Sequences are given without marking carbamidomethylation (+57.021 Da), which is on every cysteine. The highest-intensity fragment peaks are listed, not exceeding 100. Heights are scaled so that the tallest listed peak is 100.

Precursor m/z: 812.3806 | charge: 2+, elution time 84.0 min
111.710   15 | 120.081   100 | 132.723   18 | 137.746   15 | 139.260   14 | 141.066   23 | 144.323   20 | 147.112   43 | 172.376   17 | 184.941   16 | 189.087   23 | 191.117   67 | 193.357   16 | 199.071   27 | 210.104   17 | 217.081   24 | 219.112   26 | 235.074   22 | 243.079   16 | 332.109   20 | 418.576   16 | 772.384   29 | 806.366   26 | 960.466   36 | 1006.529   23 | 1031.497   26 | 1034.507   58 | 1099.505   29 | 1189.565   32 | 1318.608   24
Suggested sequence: AFSEGTASTFDYSLK
Estimated probability: 99%
Mods: none; Monoisotopic mass: 1622.7464 Da; Matched intensity: 55%; Backbone bonds with an ion: 7 of 14; Observed mass: 1622.747 Da; Residues whose order the peaks leave open: A1-F2, G5-T6, S8-T9, F10-L14
Fragment matches: y1 147.112, y6 772.384, y8 960.466, y9 1031.497, y11 1189.565, y12 1318.608, b2 219.112, a2 191.117, internal ST 189.087, internal SE-H2O 199.071, internal SE 217.081, imm(F) 120.081

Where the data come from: Sample organism: Sparus aurata. Sample details: material: skin mucus; treatment: hypoxia. Digestion protease: trypsin. For these measurements the instrument was Q Exactive.